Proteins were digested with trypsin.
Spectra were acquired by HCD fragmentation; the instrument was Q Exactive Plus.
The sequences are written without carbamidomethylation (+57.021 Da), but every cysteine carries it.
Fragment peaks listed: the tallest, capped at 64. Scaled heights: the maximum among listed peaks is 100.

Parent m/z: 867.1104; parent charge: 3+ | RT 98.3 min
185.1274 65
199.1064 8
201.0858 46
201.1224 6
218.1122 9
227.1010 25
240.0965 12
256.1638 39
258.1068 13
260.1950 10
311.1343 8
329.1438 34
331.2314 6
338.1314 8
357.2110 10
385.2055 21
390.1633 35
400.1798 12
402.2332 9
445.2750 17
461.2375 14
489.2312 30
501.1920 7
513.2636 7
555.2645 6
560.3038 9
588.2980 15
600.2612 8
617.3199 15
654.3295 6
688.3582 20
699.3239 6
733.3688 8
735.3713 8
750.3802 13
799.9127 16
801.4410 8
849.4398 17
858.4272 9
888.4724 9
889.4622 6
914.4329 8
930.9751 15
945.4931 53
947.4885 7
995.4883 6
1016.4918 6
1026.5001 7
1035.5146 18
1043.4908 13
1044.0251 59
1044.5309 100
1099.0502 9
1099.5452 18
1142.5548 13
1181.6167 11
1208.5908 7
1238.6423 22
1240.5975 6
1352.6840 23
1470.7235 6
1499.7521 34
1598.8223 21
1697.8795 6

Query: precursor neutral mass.
2598.309 Da. Working: subtract the proton mass 1.00728 from the m/z, then multiply by 3.

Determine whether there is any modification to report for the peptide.
Modifications to report: none.

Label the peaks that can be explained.
260.20 y2, 331.23 y3, 445.28 y4, 560.30 y5, 617.32 y6, 688.36 y7, 801.44 y8, 888.47 y9, 945.49 y10, 1181.62 y12, 1238.64 y13, 1352.68 y14, 1499.75 y15, 750.38 y15(2+), 1598.82 y16, 799.91 y16(2+), 1697.88 y17, 849.44 y17(2+), 930.98 y18(2+), 1044.03 y20(2+), 185.13 b2, 256.16 b3, 385.21 b4, 513.26 b5, 1035.51 y20-NH3(2+), 1099.05 y21-H2O(2+), 1099.55 y21-NH3(2+), 357.21 a4, 199.11 int. PE-CO, 201.09 int. AE, 201.12 int. SI, 227.10 int. PE, 240.10 int. EQ-H2O, 258.11 int. EQ, 311.13 int. AEQ-H2O, 329.14 int. AEQ, 390.16 int. PEY, 489.23 int. PEYV, 588.30 int. PEYVV, 735.37 int. PEYVVF, 1044.53 y20(2+) M+1

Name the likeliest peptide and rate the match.
AIAEQPEYVVFNGHVGSIAGDNALK
Chance of being right: 0.99